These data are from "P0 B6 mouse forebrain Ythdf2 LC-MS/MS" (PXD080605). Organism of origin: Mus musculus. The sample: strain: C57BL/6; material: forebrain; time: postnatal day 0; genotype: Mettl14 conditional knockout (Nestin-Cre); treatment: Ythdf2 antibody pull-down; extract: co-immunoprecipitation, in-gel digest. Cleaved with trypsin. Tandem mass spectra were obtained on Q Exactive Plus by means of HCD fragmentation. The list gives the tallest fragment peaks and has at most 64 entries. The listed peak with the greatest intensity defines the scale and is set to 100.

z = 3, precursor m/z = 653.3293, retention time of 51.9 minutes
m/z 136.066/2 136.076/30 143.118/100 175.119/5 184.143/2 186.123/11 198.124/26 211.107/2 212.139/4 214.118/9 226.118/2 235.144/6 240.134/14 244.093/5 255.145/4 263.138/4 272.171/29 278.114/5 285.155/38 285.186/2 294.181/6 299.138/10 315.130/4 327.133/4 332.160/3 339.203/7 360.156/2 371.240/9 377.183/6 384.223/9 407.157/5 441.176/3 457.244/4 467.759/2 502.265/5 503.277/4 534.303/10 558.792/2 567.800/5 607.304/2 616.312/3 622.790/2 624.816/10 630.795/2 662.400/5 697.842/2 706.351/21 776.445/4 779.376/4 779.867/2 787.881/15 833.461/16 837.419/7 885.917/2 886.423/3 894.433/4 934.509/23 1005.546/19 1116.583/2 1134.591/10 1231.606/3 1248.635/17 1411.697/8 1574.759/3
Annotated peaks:
y1	175.119
y2	272.171
y3	371.240
y3^2	186.123
y4	534.303
y5	662.400
y6	776.445
y7	833.461
y8	934.509
y8^2	467.759
y9	1005.546
y9^2	503.277
y10	1134.591
y10^2	567.800
y11	1248.635
y11^2	624.816
y12	1411.697
y12^2	706.351
y13	1574.759
y13^2	787.881
y14^2	837.419
y15^2	894.433
b2	285.155
b3	384.223
y2-NH3	255.145
y10-H2O	1116.583
y10-H2O^2	558.792
y11-NH3	1231.606
y11-NH3^2	616.312
y12-NH3^2	697.842
y13-NH3^2	779.376
y15-NH3^2	885.917
a1	143.118
internal NV	214.118
internal VY-CO	235.144
internal NE	244.093
internal VY	263.138
internal YN	278.114
internal YY-CO	299.138
internal NEA	315.130
internal YY	327.133
internal NVY	377.183
internal YNE	407.157
internal YYN	441.176
imm Y	136.076
y15-NH3^2 iso1	886.423
Proposed sequence: [+57.0215]-INVYYNEATGNKYVPR
Match confidence: probable, 85%
Molecular formula: C88H132N24O27
Calculated mass: 1956.9694 Da
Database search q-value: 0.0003
Protein: Tubulin beta-2B chain (Tubb2b, Q9CWF2)
Position in protein: 47-62
Organism: Mus musculus
Precursor neutral mass: 1956.966 Da